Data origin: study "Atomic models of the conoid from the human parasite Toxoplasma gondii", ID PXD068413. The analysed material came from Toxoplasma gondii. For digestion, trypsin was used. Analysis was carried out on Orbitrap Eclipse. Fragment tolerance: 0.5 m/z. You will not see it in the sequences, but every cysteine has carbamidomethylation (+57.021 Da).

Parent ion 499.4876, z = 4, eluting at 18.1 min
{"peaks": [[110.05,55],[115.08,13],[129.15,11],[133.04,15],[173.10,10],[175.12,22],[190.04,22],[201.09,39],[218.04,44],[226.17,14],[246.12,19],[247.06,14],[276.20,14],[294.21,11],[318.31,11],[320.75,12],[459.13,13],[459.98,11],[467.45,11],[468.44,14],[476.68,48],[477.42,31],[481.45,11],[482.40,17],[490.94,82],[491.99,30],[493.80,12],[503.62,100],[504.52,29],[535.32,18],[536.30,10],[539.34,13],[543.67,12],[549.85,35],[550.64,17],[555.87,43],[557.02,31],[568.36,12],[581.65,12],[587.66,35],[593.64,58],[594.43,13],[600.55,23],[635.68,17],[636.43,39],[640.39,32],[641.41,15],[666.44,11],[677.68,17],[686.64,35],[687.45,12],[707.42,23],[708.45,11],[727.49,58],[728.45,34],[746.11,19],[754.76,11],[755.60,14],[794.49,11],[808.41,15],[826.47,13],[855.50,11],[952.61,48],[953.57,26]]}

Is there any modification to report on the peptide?
None.

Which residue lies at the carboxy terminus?
R, that is, arginine.

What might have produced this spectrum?
- GCLGVHTASCPQSHNTLR: 0.99

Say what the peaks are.
175.12 [y1] | 640.39 [y5] | 320.75 [y5++] | 727.49 [y6] | 855.50 [y7] | 952.61 [y8] | 600.55 [y10++] | 686.64 [y12++] | 555.87 [y15+++] | 593.64 [y16+++] | 218.04 [b2] | 707.42 [b7-H2O] | 190.04 [a2] | 503.62 [y4 or y13+++] | 110.05 [immonium H] | 641.41 [y5 13C] | 708.45 [b7-H2O 13C] | 728.45 [y6 13C] | 953.57 [y8 13C]

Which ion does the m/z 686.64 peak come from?
The annotation at m/z 686.64 is y12++, which stands for the last 12 residues (TASCPQSHNTLR), charge 2+.

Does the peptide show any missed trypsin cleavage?
Missed cleavages: none.

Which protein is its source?
Bax inhibitor 1, related protein (TGME49_255895, S8F3E8), residues 495 to 512.

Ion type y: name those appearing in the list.
y1, y5, y6, y7, y8, y10, y12, y15 and y16.